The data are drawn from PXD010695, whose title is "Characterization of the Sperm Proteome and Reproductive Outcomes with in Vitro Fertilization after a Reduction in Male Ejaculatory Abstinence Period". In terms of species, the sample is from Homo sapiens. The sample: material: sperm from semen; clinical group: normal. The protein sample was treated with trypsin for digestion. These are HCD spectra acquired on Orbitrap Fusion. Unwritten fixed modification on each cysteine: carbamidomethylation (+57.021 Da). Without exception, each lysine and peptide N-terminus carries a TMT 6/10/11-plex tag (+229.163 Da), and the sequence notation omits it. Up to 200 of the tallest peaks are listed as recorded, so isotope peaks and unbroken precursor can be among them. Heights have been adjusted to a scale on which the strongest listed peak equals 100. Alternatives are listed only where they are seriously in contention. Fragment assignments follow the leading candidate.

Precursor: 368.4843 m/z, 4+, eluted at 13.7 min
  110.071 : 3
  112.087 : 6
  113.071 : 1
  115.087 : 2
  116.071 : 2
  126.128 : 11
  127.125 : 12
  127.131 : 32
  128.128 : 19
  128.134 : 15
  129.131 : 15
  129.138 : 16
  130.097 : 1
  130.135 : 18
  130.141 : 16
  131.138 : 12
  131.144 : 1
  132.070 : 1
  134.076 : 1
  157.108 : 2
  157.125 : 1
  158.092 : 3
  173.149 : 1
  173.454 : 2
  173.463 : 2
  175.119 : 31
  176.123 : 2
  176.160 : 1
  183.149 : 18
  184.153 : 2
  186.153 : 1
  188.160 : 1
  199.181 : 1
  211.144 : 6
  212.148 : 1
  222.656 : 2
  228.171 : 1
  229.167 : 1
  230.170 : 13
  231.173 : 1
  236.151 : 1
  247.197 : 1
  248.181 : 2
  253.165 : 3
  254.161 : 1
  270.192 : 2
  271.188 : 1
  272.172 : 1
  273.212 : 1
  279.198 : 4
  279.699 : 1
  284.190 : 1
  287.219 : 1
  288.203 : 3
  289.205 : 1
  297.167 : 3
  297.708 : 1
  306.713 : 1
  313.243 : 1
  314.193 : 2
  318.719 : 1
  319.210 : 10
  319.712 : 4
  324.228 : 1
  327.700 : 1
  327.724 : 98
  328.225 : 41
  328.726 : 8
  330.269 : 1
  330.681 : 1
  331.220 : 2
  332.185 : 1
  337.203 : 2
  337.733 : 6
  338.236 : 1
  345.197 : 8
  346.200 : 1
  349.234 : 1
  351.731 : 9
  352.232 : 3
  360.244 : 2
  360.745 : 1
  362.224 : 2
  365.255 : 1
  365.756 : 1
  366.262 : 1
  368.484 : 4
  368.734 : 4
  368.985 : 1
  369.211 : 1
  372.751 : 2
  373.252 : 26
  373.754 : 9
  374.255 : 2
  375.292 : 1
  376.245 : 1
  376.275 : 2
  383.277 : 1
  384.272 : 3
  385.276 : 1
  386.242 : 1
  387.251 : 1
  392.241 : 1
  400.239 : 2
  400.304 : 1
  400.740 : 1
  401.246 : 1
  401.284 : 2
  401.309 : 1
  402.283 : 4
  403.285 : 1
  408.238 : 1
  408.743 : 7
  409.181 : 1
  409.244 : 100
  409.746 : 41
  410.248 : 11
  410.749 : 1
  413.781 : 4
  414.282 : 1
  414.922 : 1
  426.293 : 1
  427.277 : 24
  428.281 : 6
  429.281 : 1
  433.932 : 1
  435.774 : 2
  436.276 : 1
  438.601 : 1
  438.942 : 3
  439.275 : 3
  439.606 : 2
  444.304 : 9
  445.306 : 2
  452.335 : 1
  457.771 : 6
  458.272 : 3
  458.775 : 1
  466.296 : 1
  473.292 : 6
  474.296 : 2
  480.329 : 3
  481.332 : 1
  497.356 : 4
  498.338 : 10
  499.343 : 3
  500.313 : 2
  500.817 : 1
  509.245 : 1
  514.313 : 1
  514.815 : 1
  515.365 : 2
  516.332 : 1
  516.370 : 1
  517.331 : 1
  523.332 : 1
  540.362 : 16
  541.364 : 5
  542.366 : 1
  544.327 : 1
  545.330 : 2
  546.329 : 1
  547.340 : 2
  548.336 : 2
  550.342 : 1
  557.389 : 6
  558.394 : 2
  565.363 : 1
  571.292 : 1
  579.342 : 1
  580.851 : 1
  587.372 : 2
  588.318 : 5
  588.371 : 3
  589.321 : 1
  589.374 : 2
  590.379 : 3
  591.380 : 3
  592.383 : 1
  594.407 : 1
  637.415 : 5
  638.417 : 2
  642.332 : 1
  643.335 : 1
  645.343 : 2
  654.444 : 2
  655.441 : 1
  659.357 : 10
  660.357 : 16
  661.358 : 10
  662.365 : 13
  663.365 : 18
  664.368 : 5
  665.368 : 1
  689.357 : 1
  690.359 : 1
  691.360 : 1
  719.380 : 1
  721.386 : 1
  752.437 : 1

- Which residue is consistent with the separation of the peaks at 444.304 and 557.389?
  gap=113.085; residue=leucine or isoleucine (L/I); residue mass=113.084

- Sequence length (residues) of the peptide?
  8 residues.

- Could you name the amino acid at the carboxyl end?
  R, that is, arginine.

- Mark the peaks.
  - immonium R-NH3, 112.087
- tag reporter, 126.128
- tag reporter, 127.125
- tag reporter, 127.131
- tag reporter, 128.128
- tag reporter, 128.134
- tag reporter, 129.131
- tag reporter, 129.138
- tag reporter, 130.135
- tag reporter, 130.141
- tag reporter, 131.138
- tag reporter, 131.144
- y1-H2O, 157.108
- y1-NH3, 158.092
- y1, 175.119
- y1 iso1, 176.123
- internal-PI-CO, 183.149
- internal-PI-CO iso1, 184.153
- internal-PI, 211.144
- internal-PI iso1, 212.148
- y3(2+), 222.656
- tag ion, 230.170
- tag ion iso1, 231.173
- internal-LR, 270.192
- y4(2+), 279.198
- y4(2+) iso1, 279.699
- y2-NH3, 314.193
- y5-NH3(2+), 319.210
- y5-NH3(2+) iso1, 319.712
- internal-PIL, 324.228
- y5(2+), 327.724
- y5(2+) iso1, 328.225
- y5(2+) iso2, 328.726
- y2, 331.220
- b1, 345.197
- b1 iso1, 346.200
- b2(2+), 351.731
- b2(2+) iso1, 352.232
- prec(4+), 368.484
- prec(4+) iso1, 368.734
- prec(4+) iso2, 368.985
- y7(3+), 376.245
- internal-ILR, 383.277
- b3-H2O(2+), 400.239
- b3-H2O(2+) iso1, 400.740
- b3(2+), 409.244
- b3(2+) iso1, 409.746
- b3(2+) iso2, 410.248
- b3(2+) iso3, 410.749
- y3-H2O, 426.293
- y3-NH3, 427.277
- y3-NH3 iso1, 428.281
- y3-NH3 iso2, 429.281
- y3, 444.304
- y3 iso1, 445.306
- b4(2+), 457.771
- b4(2+) iso1, 458.272
- b4(2+) iso2, 458.775
- internal-KD, 473.292
- internal-KD iso1, 474.296
- internal-PILR, 480.329
- internal-PILR iso1, 481.332
- b5(2+), 514.313
- b5(2+) iso1, 514.815
- y4-NH3, 540.362
- y4-NH3 iso1, 541.364
- y4-NH3 iso2, 542.366
- y4, 557.389
- y4 iso1, 558.394
- y5-NH3, 637.415
- y5-NH3 iso1, 638.417
- y5, 654.444
- y6-NH3, 752.437

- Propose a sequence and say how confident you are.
  DKDPILRR
Confidence in the match: 99%

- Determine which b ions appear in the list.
  b1, b2, b3, b4 and b5.

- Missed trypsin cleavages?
  Yes, 2; the enzyme did not cut after K2 and R7.